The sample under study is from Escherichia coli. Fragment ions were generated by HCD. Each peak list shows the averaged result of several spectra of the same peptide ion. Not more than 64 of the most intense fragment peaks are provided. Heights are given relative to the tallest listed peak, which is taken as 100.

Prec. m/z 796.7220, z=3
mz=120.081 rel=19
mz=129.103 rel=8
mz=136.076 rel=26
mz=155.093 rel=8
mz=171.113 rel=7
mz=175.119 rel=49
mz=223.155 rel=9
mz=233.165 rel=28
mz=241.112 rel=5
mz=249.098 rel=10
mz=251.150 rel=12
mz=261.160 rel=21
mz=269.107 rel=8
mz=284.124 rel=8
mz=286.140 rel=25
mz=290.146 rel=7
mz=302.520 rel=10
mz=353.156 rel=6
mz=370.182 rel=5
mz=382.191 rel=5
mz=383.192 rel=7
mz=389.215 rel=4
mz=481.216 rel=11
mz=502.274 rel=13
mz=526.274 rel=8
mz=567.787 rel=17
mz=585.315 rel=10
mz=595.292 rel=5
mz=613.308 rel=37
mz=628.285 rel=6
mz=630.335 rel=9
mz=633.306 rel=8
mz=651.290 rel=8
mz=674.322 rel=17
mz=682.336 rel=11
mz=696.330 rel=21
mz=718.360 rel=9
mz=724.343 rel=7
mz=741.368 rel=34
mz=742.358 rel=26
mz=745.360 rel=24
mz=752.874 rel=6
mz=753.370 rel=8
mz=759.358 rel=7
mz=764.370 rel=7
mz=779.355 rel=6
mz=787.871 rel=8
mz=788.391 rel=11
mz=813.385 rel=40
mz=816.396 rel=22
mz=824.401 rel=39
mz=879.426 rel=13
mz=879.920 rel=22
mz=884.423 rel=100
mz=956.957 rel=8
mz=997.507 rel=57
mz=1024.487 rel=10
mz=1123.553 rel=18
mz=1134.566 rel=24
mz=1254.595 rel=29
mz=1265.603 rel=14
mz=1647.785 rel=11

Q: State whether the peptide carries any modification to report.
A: Yes, it is modified: oxidation on H5.

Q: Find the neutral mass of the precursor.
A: The m/z less the proton mass (1.00728), all multiplied by 3, is 2387.144 Da.

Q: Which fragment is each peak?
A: 175.119 y1 +R, 290.146 y2 +D, 389.215 y3 +V, 526.274 y4 +H, 813.385 y7 +AES, 884.423 y8 +A, 997.507 y9 +L, 1134.566 y10 +H, 567.787 y10++, 1265.603 y11 +M, 633.306 y11++, 718.360 y13++ +AV, 1647.785 y15 +PD, 824.401 y15++, 261.160 b2 +IF, 613.308 b5 +AQH(+15.99), 741.368 b6 +Q, 1024.487 b9 +PDA, 1123.553 b10 +V, 1254.595 b11 +M, 696.330 b12++ +H, 752.874 b13++ +L, 788.391 b14++ +A, 674.322 y12-NH3++, 724.343 b6-NH3, 879.426 b16-H2O++, 879.920 b16-NH3++, 233.165 a2, 585.315 a5, 171.113 int. AV, 223.155 int. HL-CO, 241.112 int. MH-CO, 251.150 int. HL, 269.107 int. MH, 284.124 int. PDA, 286.140 int. DAV, 353.156 int. AQH(+15.99), 382.191 int. MHL, 383.192 int. PDAV, 481.216 int. AQH(+15.99)Q, 651.290 int. PDAVMH, 120.081 imm F, 753.370 b13++ M+1

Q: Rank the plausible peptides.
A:
1) IFAQH(+15.99)QPDAVMHLAAESHVDR (confidence 99%)

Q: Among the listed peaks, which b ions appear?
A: b2, b5, b6, b9, b10, b11, b12, b13 and b14.